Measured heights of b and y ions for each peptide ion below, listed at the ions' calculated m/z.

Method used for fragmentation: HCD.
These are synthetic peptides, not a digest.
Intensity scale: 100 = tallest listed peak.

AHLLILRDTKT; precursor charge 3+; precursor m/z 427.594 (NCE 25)
{120.066, 41} <y1>,
{209.103, 98} <b2>,
{248.160, 8} <y2>,
{322.187, 31} <b3>,
{349.208, 18} <y3>,
{367.214, 2} <y6²⁺>,
{409.274, 2} <b7²⁺>,
{423.756, 8} <y7²⁺>,
{435.271, 11} <b4>,
{466.787, 28} <b8²⁺>,
{480.298, 27} <y8²⁺>,
{517.311, 11} <b9²⁺>,
{536.840, 100} <y9²⁺>,
{548.355, 7} <b5>,
{581.359, 26} <b10²⁺>,
{605.369, 9} <y10²⁺>,
{620.336, 2} <y5>,
{733.420, 8} <y6>,
{846.504, 12} <y7>,
{932.568, 2} <b8>,
{959.588, 2} <y8>,
{1033.615, 4} <b9>

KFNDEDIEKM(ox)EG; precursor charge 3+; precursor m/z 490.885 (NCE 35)
{205.082, 4} <y2>,
{276.171, 12} <b2>,
{317.645, 3} <b5²⁺>,
{352.117, 46} <y3>,
{361.673, 7} <y6²⁺>,
{390.214, 17} <b3>,
{480.212, 47} <y4>,
{505.241, 68} <b4>,
{609.255, 51} <y5>,
{634.283, 17} <b5>,
{722.339, 8} <y6>,
{749.310, 100} <b6>,
{837.366, 4} <y7>,
{862.394, 7} <b7>,
{991.437, 4} <b8>,
{1119.532, 4} <b9>

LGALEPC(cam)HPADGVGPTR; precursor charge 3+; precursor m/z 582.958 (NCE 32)
{171.113, 34} <b2>,
{175.119, 6} <y1>,
{242.150, 43} <b3>,
{355.234, 2} <b4>,
{430.241, 10} <y4>,
{435.227, 8} <y9²⁺>,
{484.277, 2} <b5>,
{503.757, 18} <y10²⁺>,
{583.772, 7} <y11²⁺>,
{586.331, 29} <y6>,
{632.299, 100} <y12²⁺>,
{687.827, 51} <b14²⁺>,
{696.820, 12} <y13²⁺>,
{701.358, 8} <y7>,
{753.362, 14} <y14²⁺>,
{772.395, 7} <y8>,
{788.880, 11} <y15²⁺>,
{817.391, 47} <y16²⁺>,
{869.448, 79} <y9>,
{1006.506, 11} <y10>,
{1263.590, 11} <y12>

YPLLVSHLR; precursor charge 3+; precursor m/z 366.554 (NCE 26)
{175.119, 12} <y1>,
{213.135, 10} <y3²⁺>,
{256.651, 14} <y4²⁺>,
{261.123, 7} <b2>,
{288.203, 19} <y2>,
{306.185, 26} <y5²⁺>,
{362.727, 44} <y6²⁺>,
{374.207, 3} <b3>,
{419.269, 36} <y7²⁺>,
{425.262, 21} <y3>,
{467.795, 35} <y8²⁺>,
{487.292, 3} <b4>,
{512.294, 93} <y4>,
{611.362, 100} <y5>,
{724.446, 89} <y6>,
{837.531, 25} <y7>

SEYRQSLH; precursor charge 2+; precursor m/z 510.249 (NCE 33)
{156.077, 100} <y1>,
{217.082, 9} <b2>,
{269.161, 5} <y2>,
{356.193, 2} <y3>,
{376.172, 2} <b6²⁺>,
{402.212, 15} <y6²⁺>,
{536.246, 7} <b4>,
{640.353, 2} <y5>,
{664.305, 4} <b5>,
{751.337, 22} <b6>,
{803.416, 10} <y6>,
{864.421, 51} <b7>

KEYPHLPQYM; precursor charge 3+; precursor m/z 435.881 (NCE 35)
{150.058, 100} <y1>,
{258.145, 5} <b2>,
{313.122, 25} <y2>,
{328.164, 38} <b5²⁺>,
{384.706, 36} <b6²⁺>,
{421.208, 9} <b3>,
{433.232, 17} <b7²⁺>,
{497.261, 28} <b8²⁺>,
{518.261, 6} <b4>,
{578.793, 2} <b9²⁺>,
{655.320, 19} <b5>,
{768.404, 39} <b6>,
{865.457, 3} <b7>,
{993.515, 7} <b8>

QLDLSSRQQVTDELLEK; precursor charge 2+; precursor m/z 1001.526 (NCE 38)
{147.113, 100} <y1>,
{242.150, 28} <b2>,
{276.155, 96} <y2>,
{357.177, 60} <b3>,
{389.239, 57} <y3>,
{502.324, 19} <y4>,
{686.347, 57} <b12²⁺>,
{1155.612, 21} <b10>,
{1371.686, 50} <b12>,
{1500.729, 25} <b13>

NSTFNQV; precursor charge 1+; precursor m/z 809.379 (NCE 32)
{202.082, 9} <b2>,
{246.145, 36} <y2>,
{303.130, 100} <b3>,
{360.188, 52} <y3>,
{450.198, 18} <b4>,
{507.256, 6} <y4>,
{564.241, 40} <b5>,
{692.300, 30} <b6>

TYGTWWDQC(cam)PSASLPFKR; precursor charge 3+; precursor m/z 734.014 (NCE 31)
{175.119, 24} <y1>,
{265.118, 48} <b2>,
{274.171, 7} <y4²⁺>,
{303.214, 5} <y2>,
{322.140, 23} <b3>,
{330.713, 1} <y5²⁺>,
{374.229, 2} <y6²⁺>,
{409.748, 2} <y7²⁺>,
{423.187, 11} <b4>,
{450.282, 5} <y3>,
{453.264, 2} <y8²⁺>,
{501.790, 21} <y9²⁺>,
{547.335, 80} <y4>,
{581.805, 11} <y10²⁺>,
{609.267, 3} <b5>,
{645.835, 7} <y11²⁺>,
{660.419, 13} <y5>,
{703.348, 16} <y12²⁺>,
{747.451, 33} <y6>,
{795.346, 2} <b6>,
{796.388, 23} <y13²⁺>,
{818.488, 16} <y7>,
{889.428, 11} <y14²⁺>,
{905.520, 17} <y8>,
{910.373, 2} <b7>,
{939.951, 3} <y15²⁺>,
{968.462, 15} <y16²⁺>,
{1002.573, 100} <y9>,
{1162.604, 17} <y10>,
{1290.662, 6} <y11>,
{1405.689, 10} <y12>,
{1591.769, 2} <y13>

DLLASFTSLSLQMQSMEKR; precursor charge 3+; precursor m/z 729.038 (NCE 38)
{175.119, 61} <y1>,
{229.118, 100} <b2>,
{303.214, 17} <y2>,
{342.202, 28} <b3>,
{413.239, 4} <b4>,
{432.257, 5} <y3>,
{563.297, 6} <y4>,
{619.305, 8} <y10²⁺>,
{650.329, 20} <y5>,
{719.363, 7} <y12²⁺>,
{769.887, 8} <y13²⁺>,
{778.388, 16} <y6>,
{909.428, 28} <y7>,
{922.456, 4} <y16²⁺>,
{1035.536, 10} <b10>,
{1037.487, 31} <y8>,
{1150.571, 18} <y9>,
{1237.603, 33} <y10>,
{1350.687, 6} <y11>,
{1437.719, 4} <y12>

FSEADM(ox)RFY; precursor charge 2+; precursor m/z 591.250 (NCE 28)
{182.081, 26} <y1>,
{235.108, 52} <b2>,
{329.150, 6} <y2>,
{364.150, 12} <b3>,
{374.160, 3} <y5²⁺>,
{409.679, 5} <y6²⁺>,
{427.179, 6} <b7²⁺>,
{435.187, 5} <b4>,
{474.200, 3} <y7²⁺>,
{485.251, 17} <y3>,
{500.713, 2} <b8²⁺>,
{517.716, 9} <y8²⁺>,
{632.286, 53} <y4>,
{747.313, 58} <y5>,
{818.350, 100} <y6>,
{853.351, 10} <b7>,
{947.393, 100} <y7>,
{1034.425, 87} <y8>

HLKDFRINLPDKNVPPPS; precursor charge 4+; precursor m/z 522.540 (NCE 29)
{203.103, 40} <y2>,
{251.150, 9} <b2>,
{300.155, 19} <y3>,
{397.208, 15} <y4>,
{399.224, 1} <b6²⁺>,
{412.240, 1} <b10³⁺>,
{493.281, 3} <b12³⁺>,
{494.272, 13} <b4>,
{512.788, 4} <b8²⁺>,
{531.295, 8} <b13³⁺>,
{531.963, 3} <y14³⁺>,
{564.318, 100} <b14³⁺>,
{569.330, 13} <b9²⁺>,
{596.669, 38} <b15³⁺>,
{629.020, 27} <b16³⁺>,
{675.370, 9} <b11²⁺>,
{739.417, 14} <b12²⁺>,
{796.439, 1} <b13²⁺>

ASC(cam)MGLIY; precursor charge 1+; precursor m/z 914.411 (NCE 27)
{182.081, 4} <y1>,
{295.165, 9} <y2>,
{319.107, 32} <b3>,
{450.148, 8} <b4>,
{507.169, 39} <b5>,
{596.311, 4} <y5>,
{620.253, 100} <b6>,
{733.337, 34} <b7>,
{756.342, 3} <y6>

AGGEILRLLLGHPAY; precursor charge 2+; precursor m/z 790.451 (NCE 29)
{182.081, 1} <y1>,
{253.118, 5} <y2>,
{315.130, 3} <b4>,
{350.171, 100} <y3>,
{428.214, 2} <b5>,
{487.230, 4} <y4>,
{544.251, 13} <y5>,
{615.870, 45} <b12²⁺>,
{633.390, 3} <y11²⁺>,
{657.336, 7} <y6>,
{664.396, 13} <b13²⁺>,
{697.399, 2} <b7>,
{699.914, 47} <b14²⁺>,
{726.422, 1} <y13²⁺>,
{754.933, 1} <y14²⁺>,
{770.420, 2} <y7>,
{810.483, 3} <b8>,
{883.504, 2} <y8>,
{923.567, 8} <b9>,
{1036.651, 17} <b10>,
{1039.605, 2} <y9>,
{1093.673, 21} <b11>,
{1152.689, 1} <y10>,
{1230.732, 79} <b12>